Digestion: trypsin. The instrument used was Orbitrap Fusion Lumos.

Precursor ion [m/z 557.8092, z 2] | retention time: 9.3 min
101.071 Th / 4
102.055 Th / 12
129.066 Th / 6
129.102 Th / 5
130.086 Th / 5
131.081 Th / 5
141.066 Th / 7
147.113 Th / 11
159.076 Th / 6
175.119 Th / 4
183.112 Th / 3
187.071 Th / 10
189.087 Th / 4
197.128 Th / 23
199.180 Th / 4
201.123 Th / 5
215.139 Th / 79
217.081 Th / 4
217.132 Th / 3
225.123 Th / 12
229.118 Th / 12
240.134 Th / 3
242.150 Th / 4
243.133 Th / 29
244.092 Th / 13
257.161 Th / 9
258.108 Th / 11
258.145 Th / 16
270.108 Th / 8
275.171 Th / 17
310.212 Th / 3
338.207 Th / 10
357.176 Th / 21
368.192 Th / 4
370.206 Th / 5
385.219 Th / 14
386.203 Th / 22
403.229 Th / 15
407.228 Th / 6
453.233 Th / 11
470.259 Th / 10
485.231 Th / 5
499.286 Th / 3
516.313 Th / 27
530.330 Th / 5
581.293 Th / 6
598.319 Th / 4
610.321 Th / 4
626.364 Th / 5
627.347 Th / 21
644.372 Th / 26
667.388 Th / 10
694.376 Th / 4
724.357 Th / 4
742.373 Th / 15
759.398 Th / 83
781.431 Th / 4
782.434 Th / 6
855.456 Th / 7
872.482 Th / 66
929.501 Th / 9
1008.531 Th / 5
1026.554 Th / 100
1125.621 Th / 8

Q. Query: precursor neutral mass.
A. Evaluating 2 × (m/z − 1.00728) gives 1113.604 Da.

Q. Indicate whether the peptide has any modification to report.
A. None.

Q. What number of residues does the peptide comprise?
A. Length: 9 residues.

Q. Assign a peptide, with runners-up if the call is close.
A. ELLDQLQQK
P(correct): 0.99

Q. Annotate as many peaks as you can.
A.
m/z 101.071: imm(Q)
m/z 102.055: a_1
m/z 129.102: y_1-H2O
m/z 130.086: y_1-NH3
m/z 147.113: y_1
m/z 201.123: int(LD-CO)
m/z 215.139: a_2
m/z 225.123: b_2-H2O
m/z 229.118: int(LD)
m/z 242.150: int(QL)
m/z 243.133: b_2
m/z 244.092: int(DQ)
m/z 257.161: y_2-H2O
m/z 258.145: y_2-NH3
m/z 275.171: y_2
m/z 338.207: b_3-H2O
m/z 357.176: int(LDQ)
m/z 370.206: int(QLQ)
m/z 385.219: y_3-H2O
m/z 386.203: y_3-NH3
m/z 403.229: y_3
m/z 453.233: b_4-H2O
m/z 470.259: int(LLDQ)
m/z 485.231: int(DQLQ)
m/z 499.286: y_4-NH3
m/z 516.313: y_4
m/z 581.293: b_5-H2O
m/z 627.347: y_5-NH3
m/z 644.372: y_5
m/z 694.376: b_6-H2O
m/z 742.373: y_6-NH3
m/z 759.398: y_6
m/z 855.456: y_7-NH3
m/z 872.482: y_7

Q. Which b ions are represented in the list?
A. b2.

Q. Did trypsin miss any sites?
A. The peptide contains none.

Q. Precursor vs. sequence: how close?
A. The theoretical m/z is 557.8088, which gives an error of +0.8 ppm.

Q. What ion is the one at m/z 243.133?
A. The m/z 243.133 peak is b_2, meaning the first 2 residues (EL), charge 1+.